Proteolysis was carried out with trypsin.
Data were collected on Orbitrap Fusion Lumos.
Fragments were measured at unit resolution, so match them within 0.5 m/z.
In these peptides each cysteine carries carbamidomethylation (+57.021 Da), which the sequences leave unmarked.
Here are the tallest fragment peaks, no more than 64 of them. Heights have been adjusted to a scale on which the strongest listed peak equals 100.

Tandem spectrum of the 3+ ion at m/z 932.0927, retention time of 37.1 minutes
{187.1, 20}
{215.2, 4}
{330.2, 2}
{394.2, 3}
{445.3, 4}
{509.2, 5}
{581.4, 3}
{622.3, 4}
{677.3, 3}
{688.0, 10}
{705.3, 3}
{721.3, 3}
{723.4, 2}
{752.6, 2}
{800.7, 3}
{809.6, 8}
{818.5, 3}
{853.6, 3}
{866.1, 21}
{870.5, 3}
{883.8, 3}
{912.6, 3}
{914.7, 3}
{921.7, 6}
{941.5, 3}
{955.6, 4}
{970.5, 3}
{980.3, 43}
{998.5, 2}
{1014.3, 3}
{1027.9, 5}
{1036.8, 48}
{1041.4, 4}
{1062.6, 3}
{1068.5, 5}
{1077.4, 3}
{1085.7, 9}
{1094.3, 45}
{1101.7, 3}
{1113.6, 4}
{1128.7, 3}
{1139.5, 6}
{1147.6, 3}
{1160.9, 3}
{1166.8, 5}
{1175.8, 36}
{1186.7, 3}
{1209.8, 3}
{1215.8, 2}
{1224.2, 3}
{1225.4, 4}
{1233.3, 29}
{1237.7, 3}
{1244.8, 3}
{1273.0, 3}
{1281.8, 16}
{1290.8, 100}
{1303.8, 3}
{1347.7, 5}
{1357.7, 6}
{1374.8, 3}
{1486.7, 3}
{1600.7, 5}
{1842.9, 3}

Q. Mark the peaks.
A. 581.4 y4 | 870.5 y6 | 998.5 y7 | 1303.8 y10 | 1374.8 y11 | 688.0 y11^2 | 752.6 y12^2 | 809.6 y13^2 | 866.1 y14^2 | 980.3 y16^2 | 1036.8 y17^2 | 1094.3 y18^2 | 1175.8 y19^2 | 1233.3 y20^2 | 1290.8 y21^2 | 215.2 b2 | 330.2 b3 | 445.3 b4 | 723.4 b6 | 1068.5 y8-NH3 | 1139.5 y9-NH3 | 1486.7 y12-NH3 | 1281.8 y21-H2O^2 | 705.3 b6-H2O | 818.5 b7-H2O | 187.1 a2 | 1085.7 y18-NH3^2 or y8

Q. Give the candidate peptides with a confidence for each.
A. TIDDYDLVELNEAFASQCEYSRR
Assignment confidence: 0.99

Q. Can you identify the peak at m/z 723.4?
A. m/z: 723.4 | Ion: b6 | Description: the first 6 residues (TIDDYD), charge 1+

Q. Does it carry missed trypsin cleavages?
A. Yes, 1; the enzyme did not cut after R22.